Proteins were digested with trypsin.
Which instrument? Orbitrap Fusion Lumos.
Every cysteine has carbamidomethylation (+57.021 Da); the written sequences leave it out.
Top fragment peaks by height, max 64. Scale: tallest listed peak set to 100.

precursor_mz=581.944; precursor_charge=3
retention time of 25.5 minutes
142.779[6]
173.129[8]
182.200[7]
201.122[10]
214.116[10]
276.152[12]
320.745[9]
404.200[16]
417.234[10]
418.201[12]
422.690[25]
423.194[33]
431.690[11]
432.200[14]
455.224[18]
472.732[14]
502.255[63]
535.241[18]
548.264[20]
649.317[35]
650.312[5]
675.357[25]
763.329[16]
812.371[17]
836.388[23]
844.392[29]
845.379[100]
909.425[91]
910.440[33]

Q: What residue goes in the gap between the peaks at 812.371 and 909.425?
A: Taking the difference yields 97.054, in agreement with proline (P), residue mass 97.053.

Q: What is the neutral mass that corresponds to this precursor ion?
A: M = (m/z − 1.00728) × 3 = 1742.810 Da.

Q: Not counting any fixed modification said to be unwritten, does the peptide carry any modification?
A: No modification to report.

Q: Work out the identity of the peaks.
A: 276.152 y2 +EK | 502.255 y4 +PE | 649.317 y5 +F | 812.371 y6 +Y | 909.425 y7 +P | 455.224 y7²⁺ | 535.241 y8²⁺ +C | 201.122 b2 +LS | 675.357 b6 | 418.201 b7²⁺ +C | 548.264 b9²⁺ +PY | 173.129 a2 | 763.329 PYFPEE internal

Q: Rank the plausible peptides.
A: LSHTVHCPYFPEEK
ID confidence: high

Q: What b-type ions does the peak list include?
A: b2, b6, b7 and b9.